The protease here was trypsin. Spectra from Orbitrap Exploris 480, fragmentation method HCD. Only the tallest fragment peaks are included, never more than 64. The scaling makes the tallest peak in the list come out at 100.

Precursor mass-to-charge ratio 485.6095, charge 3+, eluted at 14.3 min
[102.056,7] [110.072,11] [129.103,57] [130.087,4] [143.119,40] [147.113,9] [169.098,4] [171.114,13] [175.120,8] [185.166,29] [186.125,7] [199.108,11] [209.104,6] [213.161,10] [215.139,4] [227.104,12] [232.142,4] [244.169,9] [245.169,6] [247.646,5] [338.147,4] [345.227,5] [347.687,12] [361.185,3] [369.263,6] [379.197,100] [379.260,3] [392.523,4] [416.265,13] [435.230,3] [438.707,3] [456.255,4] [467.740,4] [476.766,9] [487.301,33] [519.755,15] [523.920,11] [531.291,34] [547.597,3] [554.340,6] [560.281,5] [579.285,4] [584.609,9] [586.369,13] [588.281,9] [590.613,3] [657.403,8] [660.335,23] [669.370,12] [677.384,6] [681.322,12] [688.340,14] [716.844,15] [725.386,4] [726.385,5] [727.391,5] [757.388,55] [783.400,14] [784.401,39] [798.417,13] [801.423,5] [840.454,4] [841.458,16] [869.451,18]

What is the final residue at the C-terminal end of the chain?
R, arginine.

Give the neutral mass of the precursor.
1453.807 Da, which is the difference m/z − 1.00728 multiplied by 3.

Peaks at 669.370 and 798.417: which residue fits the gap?
Difference 129.047, in line with glutamate (E) (residue mass 129.043).

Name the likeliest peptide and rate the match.
1) RVIGQDEAVAAVAR (prob. 99%)

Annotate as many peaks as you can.
y5+ at 487.30, b8+ at 869.45, a8+ at 841.46, y4+ at 416.27, y6+ at 586.37, b7+ at 798.42, b6+ at 669.37, y7+ at 657.40, y1+ at 175.12, imm(E) at 102.06, b5+ at 554.34, b3+ at 369.26, y3+ at 345.23, b8++ at 435.23
Apparently also in the isolation window: LVPEGIEGR, 2+, precursor 485.27. Ions: b2+ at 213.16, y2+ at 232.14, y3+ at 361.19, y5+ at 531.29, y6+ at 660.34, y7+ at 757.39